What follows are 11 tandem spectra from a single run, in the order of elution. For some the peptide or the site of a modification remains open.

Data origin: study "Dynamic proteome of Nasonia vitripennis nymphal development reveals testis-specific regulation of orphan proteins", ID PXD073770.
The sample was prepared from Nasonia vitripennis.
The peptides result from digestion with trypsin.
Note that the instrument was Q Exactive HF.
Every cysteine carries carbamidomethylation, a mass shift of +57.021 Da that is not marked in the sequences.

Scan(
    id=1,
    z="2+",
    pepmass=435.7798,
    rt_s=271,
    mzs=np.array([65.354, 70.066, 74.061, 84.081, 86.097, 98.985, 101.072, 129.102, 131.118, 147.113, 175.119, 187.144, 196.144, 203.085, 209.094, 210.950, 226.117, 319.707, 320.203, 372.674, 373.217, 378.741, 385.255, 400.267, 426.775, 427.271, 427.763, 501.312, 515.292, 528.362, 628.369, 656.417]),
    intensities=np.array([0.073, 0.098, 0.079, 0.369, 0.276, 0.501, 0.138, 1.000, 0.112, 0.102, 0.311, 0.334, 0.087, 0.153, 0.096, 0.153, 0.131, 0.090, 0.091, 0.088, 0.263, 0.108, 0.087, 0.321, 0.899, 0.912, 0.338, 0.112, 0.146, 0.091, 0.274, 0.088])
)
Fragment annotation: 175.119: y(1) | 400.267: y(3) | 528.362: y(4) | 656.417: y(5) | 385.255: y(6)++ | 320.203: y(5)-NH3++ | 74.061: a(1) | 187.144: a(2) | 426.775: precursor-H2O++ | 427.271: precursor-NH3++ | 70.066: imm. P | 84.081: imm. K-NH3 | 86.097: imm. L/I | 101.072: imm. Q
Peptide: TLQKPKR (prob. 85%); alternatively none of these (prob. 15%)
Bonds covered: 5 of 6

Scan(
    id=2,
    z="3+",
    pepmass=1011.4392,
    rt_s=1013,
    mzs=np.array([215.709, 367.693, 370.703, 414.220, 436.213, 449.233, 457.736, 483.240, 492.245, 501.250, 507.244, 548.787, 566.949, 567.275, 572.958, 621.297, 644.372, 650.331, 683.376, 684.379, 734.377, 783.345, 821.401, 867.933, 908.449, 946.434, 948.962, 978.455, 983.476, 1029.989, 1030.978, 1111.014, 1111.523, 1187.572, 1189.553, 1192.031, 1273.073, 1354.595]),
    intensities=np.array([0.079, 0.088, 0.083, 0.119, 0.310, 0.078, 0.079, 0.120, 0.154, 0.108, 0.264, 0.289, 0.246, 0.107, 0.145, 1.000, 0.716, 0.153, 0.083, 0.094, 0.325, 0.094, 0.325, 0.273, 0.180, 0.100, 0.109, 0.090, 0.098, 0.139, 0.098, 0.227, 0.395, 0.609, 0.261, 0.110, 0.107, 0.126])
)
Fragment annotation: nothing assigned
Peptide: unassigned

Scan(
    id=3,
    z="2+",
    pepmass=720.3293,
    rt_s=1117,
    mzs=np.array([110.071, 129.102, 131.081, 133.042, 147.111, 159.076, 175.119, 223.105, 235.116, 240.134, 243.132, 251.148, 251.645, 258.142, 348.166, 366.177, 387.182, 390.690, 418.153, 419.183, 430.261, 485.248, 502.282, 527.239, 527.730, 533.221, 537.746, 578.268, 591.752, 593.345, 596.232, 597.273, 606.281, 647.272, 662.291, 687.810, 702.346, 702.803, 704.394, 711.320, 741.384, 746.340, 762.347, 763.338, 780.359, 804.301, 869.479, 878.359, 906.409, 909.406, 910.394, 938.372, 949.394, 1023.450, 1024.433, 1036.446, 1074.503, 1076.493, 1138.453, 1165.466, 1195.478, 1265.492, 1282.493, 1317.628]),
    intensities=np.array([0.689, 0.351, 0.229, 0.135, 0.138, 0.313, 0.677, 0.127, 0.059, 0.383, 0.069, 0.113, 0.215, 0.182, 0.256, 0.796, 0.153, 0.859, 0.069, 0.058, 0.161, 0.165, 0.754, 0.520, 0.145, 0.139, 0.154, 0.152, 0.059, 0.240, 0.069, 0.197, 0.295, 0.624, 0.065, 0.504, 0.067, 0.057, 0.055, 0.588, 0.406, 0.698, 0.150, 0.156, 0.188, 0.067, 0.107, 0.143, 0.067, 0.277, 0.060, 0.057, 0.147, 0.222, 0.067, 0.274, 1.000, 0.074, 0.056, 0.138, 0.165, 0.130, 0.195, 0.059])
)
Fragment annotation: 175.119: y(1) | 502.282: y(4) | 780.359: y(6) | 390.690: y(6)++ | 527.239: y(9)++ | 591.752: y(10)++ | 258.142: b(3) | 387.182: b(4) | 938.372: b(9) | 485.248: y(4)-NH3 | 763.338: y(6)-NH3 | 878.359: y(7)-NH3 | 949.394: y(8)-NH3 | 1036.446: y(9)-NH3 | 1165.466: y(10)-NH3 | 240.134: b(3)-H2O | 711.320: precursor-H2O++
Peptide: GSIESADYDGNRR (prob. 90%)
Bonds covered: 5 of 12
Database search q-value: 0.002
Organism: Nasonia vitripennis
Further peaks fit a co-eluting peptide: SASGDNYVNNEDR, charge 2, m/z 720.80; its peaks: 159.076: b(2) | 418.153: b(5) | 647.272: y(5) | 746.340: y(6) | 909.406: y(7) | 1023.450: y(8)

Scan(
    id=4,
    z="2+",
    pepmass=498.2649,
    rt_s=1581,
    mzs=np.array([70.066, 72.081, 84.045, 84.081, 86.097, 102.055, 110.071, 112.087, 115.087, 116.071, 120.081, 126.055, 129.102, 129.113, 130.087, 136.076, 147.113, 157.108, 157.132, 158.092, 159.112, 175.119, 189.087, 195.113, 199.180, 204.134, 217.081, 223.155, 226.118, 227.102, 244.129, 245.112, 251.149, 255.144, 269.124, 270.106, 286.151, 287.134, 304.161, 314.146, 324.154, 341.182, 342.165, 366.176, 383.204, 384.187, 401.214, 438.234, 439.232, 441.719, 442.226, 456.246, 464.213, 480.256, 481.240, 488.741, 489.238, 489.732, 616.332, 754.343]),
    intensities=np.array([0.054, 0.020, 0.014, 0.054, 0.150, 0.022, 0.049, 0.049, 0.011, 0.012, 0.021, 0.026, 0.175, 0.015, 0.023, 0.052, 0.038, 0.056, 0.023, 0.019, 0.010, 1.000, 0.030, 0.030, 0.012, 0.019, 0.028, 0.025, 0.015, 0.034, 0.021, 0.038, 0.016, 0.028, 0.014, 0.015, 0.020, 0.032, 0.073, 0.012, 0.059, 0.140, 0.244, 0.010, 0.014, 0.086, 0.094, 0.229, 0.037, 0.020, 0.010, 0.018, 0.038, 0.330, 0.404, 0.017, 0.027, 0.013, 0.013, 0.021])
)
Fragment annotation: nothing assigned
Peptide: unassigned

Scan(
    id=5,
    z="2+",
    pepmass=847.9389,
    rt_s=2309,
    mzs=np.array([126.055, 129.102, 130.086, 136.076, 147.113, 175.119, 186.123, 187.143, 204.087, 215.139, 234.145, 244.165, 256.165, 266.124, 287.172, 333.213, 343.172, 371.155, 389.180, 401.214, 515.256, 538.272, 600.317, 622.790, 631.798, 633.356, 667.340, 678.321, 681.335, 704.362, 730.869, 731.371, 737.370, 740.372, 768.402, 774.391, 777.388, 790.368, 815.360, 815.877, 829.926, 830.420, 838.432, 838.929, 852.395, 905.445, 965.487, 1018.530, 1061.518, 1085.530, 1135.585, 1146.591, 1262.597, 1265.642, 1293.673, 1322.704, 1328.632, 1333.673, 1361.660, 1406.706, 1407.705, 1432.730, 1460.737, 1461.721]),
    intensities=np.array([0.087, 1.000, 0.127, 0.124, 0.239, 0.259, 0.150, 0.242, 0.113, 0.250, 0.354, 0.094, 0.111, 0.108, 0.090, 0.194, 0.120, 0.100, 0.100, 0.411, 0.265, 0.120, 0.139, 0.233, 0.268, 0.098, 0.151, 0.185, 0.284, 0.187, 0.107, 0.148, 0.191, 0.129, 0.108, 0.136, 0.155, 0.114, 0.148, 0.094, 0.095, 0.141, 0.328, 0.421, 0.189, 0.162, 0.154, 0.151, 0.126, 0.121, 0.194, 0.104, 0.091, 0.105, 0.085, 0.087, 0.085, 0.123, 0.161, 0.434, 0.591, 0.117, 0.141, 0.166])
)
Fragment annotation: nothing assigned
Peptide: no reliable match
Some peaks fit a peptide that may have been co-isolated: ARDHYFTGLGSGVVSK, charge 2, m/z 847.44; its peaks: 147.113: y(1) | 234.145: y(2) | 333.213: y(3) | 343.172: b(3) | 633.356: y(7) | 790.368: b(6) | 1061.518: b(9) | 1262.597: b(12) | 1361.660: b(13) | 1460.737: b(14)

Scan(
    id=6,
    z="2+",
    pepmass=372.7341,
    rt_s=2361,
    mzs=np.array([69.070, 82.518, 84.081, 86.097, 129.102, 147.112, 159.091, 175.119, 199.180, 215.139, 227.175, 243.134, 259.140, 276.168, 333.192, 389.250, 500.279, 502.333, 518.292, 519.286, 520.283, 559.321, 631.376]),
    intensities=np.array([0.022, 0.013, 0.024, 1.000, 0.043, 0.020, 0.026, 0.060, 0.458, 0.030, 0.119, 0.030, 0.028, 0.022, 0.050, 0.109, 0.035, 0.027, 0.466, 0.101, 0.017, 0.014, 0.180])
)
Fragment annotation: nothing assigned
Peptide: none found

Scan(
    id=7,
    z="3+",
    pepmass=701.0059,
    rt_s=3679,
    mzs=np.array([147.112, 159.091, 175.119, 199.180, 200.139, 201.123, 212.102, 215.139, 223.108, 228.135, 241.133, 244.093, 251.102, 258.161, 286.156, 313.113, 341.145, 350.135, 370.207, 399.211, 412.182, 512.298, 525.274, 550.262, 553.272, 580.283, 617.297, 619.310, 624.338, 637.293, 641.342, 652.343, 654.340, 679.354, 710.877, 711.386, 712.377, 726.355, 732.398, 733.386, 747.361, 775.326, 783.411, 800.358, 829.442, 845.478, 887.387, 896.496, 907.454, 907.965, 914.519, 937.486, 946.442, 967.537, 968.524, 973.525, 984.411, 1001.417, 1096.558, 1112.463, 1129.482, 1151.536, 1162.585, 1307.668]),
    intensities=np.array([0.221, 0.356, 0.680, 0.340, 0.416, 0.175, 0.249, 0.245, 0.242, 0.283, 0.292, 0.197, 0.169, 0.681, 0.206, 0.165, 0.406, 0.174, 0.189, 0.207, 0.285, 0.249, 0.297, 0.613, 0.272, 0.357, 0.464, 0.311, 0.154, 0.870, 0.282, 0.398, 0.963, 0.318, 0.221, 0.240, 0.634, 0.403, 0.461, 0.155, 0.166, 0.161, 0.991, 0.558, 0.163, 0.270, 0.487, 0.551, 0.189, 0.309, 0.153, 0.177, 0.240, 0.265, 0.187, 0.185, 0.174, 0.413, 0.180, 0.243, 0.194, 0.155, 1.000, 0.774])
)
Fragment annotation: nothing assigned
Peptide: no peptide assigned
Some peaks fit a peptide that may have been co-isolated: LLKDDFLQQNSYSPYDR, charge 3, m/z 701.34; its peaks: 175.119: y(1) | 550.262: y(4) | 637.293: y(5) | 800.358: y(6) | 845.478: b(7) | 887.387: y(7)

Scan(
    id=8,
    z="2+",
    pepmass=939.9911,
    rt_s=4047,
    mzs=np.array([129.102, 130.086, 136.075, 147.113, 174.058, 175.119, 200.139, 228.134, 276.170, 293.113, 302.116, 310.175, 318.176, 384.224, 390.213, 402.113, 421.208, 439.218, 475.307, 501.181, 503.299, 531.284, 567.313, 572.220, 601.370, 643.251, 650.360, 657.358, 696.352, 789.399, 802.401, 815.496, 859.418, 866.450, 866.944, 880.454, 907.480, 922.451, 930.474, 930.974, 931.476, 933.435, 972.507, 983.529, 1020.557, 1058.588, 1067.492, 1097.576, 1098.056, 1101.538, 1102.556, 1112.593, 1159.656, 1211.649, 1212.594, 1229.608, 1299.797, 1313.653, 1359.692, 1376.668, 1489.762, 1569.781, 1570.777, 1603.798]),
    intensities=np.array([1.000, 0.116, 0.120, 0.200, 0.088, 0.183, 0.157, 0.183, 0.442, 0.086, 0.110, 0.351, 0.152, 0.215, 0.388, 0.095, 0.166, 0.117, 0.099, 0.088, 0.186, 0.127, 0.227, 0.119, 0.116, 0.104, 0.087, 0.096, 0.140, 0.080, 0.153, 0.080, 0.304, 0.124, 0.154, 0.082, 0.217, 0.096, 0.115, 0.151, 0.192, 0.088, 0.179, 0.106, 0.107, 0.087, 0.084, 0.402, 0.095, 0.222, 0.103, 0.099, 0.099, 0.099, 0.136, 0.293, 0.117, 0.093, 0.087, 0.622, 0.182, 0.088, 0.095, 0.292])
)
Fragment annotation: 147.113: y(1) | 310.175: y(2) | 439.218: y(3) | 567.313: y(4) | 696.352: y(5) | 859.418: y(6) | 972.507: y(7) | 1101.538: y(8) | 1229.608: y(9) | 1376.668: y(10) | 1489.762: y(11) | 1603.798: y(12) | 802.401: y(12)++ | 866.450: y(13)++ | 276.170: b(2) | 390.213: b(3) | 503.299: b(4) | 650.360: b(5) | 907.480: b(7) | 1020.557: b(8) | 1569.781: b(12) | 866.944: b(13)++ | 129.102: y(1)-H2O | 130.086: y(1)-NH3 | 421.208: y(3)-H2O | 1212.594: y(9)-NH3 | 930.974: precursor-H2O++ | 931.476: precursor-NH3++ | 200.139: int NI-CO | 228.134: int NI | 293.113: int YE | 136.075: imm. Y | 1570.777: b(12) M+1
Peptide: FKNIFQEIYEKEYK (prob. 90%)
Bonds covered: 13 of 13
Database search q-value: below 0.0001
Organism: Nasonia vitripennis

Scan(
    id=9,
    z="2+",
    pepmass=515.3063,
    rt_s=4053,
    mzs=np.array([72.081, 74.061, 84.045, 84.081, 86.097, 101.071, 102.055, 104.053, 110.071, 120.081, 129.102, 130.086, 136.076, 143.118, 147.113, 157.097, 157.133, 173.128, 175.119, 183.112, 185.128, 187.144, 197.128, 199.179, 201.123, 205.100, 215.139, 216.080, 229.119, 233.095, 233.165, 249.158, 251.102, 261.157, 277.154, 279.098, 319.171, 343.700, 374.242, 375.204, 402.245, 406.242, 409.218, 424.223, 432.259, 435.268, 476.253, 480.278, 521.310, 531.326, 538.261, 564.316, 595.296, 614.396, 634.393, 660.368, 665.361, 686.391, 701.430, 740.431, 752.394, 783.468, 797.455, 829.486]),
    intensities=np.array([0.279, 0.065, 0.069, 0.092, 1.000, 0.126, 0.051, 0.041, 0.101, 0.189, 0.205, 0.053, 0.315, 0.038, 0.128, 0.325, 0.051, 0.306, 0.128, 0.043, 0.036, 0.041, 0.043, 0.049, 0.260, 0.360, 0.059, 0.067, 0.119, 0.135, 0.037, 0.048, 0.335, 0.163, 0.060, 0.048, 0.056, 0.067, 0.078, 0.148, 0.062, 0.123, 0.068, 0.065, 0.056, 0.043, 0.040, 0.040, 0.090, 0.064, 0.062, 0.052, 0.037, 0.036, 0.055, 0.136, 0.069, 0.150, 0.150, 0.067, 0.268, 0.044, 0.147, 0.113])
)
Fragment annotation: 402.245: y(3) | 614.396: y(5) | 701.430: y(6) | 829.486: y(7) | 201.123: b(2) | 406.242: y(7)-H2O++ | 183.112: b(2)-H2O | 173.128: a(2) | 72.081: imm. V | 84.045: imm. Q-NH3 | 86.097: imm. L/I | 101.071: imm. Q
Peptide: SIQSVLNRL (prob. 65%); alternatively none of these (prob. 35%)

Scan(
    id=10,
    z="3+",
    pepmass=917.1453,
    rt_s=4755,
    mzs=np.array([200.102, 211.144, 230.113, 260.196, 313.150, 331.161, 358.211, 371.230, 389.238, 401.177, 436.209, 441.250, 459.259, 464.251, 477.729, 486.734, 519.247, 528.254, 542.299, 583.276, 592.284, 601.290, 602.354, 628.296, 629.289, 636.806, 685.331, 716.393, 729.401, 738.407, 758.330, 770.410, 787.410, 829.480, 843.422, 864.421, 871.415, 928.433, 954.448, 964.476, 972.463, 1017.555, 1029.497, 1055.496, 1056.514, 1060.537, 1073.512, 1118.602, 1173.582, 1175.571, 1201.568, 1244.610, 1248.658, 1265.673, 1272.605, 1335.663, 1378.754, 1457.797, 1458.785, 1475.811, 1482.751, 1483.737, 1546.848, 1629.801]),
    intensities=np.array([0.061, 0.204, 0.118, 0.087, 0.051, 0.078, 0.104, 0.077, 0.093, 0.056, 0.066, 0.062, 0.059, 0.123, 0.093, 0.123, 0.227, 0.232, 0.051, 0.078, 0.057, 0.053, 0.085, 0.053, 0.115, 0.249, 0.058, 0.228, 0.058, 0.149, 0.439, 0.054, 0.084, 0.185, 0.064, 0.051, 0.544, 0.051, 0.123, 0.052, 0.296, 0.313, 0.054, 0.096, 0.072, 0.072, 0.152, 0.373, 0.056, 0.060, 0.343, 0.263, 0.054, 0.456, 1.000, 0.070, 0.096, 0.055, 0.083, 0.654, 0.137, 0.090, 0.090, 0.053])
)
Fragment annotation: nothing assigned
Peptide: unidentified
Some peaks fit a peptide that may have been co-isolated: REDVEEITTQAPIFTTSLNNVEIK, charge 3, m/z 916.48; its peaks: 260.196: y(2) | 389.238: y(3) | 401.177: b(3) | 602.354: y(5) | 629.289: b(5) | 716.393: y(6) | 758.330: b(6) | 829.480: y(7) | 871.415: b(7) | 972.463: b(8) | 1017.555: y(9) | 1073.512: b(9) | 1118.602: y(10) | 1201.568: b(10) | 1265.673: y(11) | 1272.605: b(11) | 1378.754: y(12) | 1475.811: y(13) | 1482.751: b(13) | 1546.848: y(14) | 1629.801: b(14)

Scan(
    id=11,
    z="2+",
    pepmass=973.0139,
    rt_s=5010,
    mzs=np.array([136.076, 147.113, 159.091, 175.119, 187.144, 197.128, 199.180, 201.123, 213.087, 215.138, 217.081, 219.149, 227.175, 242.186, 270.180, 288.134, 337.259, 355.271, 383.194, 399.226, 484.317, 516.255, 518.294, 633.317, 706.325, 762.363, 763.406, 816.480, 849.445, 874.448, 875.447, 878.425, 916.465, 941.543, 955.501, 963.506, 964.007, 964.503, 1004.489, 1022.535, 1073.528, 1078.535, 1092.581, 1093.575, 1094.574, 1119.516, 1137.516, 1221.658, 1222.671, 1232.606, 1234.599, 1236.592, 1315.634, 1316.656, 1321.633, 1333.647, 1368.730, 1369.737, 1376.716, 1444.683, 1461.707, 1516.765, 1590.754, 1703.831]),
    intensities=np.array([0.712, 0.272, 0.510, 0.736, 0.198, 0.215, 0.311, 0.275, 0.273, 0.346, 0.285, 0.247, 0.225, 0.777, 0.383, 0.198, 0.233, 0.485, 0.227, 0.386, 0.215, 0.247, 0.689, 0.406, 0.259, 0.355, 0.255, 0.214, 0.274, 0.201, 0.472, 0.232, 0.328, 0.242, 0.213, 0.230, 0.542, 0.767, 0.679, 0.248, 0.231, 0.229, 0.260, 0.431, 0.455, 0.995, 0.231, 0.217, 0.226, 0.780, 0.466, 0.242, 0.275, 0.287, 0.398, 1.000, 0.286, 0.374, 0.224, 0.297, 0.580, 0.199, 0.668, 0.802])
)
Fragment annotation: 175.119: y(1) | 518.294: y(4) | 633.317: y(5) | 762.363: y(6) | 875.447: y(7) | 1004.489: y(8) | 1119.516: y(9) | 1232.606: y(10) | 1333.647: y(11) | 1461.707: y(12) | 1590.754: y(13) | 1703.831: y(14) | 916.465: y(15)++ | 242.186: b(2) | 355.271: b(3) | 484.317: b(4) | 1315.634: y(11)-H2O | 1444.683: y(12)-NH3 | 337.259: b(3)-H2O | 964.007: precursor-H2O++ | 964.503: precursor-NH3++ | 187.144: int TL-CO | 197.128: int TL-H2O | 215.138: int TL | 217.081: int DT
Peptide: LKLEQTLDELEDTLER (prob. 99%)
Bonds covered: 13 of 15
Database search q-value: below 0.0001